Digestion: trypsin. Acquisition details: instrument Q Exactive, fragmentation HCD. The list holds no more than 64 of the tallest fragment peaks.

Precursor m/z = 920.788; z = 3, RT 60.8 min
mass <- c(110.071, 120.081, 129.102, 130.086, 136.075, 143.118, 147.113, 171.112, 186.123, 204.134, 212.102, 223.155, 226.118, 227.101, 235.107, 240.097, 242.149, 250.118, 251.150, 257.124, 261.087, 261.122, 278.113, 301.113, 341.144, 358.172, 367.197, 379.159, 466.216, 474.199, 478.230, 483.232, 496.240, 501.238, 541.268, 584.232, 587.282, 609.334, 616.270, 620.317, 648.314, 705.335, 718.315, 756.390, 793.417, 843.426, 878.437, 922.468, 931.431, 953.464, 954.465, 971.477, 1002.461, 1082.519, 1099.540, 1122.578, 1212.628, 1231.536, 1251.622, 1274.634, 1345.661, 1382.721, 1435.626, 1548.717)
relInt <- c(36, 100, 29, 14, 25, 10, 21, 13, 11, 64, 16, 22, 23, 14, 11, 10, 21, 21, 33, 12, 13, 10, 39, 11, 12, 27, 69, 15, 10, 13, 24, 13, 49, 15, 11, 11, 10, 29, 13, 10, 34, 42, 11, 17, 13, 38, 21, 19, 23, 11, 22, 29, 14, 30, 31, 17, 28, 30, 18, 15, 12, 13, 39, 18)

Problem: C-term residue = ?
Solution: Lysine, K.

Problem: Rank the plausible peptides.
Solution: HISYFGPEANDFGLLQQSFIEYGK
Chance of being right: 0.99

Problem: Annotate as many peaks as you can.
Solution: H immonium 110.071; F immonium 120.081; y_1-18 129.102; y_1-17 130.086; Y immonium 136.075; internal-GL-28 143.118; y_1 147.113; internal-GL 171.112; y_2-18 186.123; y_2 204.134; a_2 223.155; internal-PE 227.101; internal-SF 235.107; internal-LQ 242.149; b_2 251.150; internal-QQ 257.124; internal-AND 301.113; y_3 367.197; b_8(2+) 466.216; y_4-18 478.230; b_4-18 483.232; y_4 496.240; b_4 501.238; y_9-18(2+) 541.268; b_11(2+) 616.270; a_5 620.317; b_5 648.314; b_6 705.335; b_13(2+) 718.315; y_6 756.390; y_7 843.426; b_8 931.431; y_8-18 953.464; y_8-17 954.465; y_8 971.477; b_9 1002.461; y_9-17 1082.519; y_9 1099.540; y_10 1212.628; b_11 1231.536; y_12 1382.721; b_13 1435.626; b_14 1548.717

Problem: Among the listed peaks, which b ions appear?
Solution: b2, b4, b5, b6, b8, b9, b11, b13 and b14.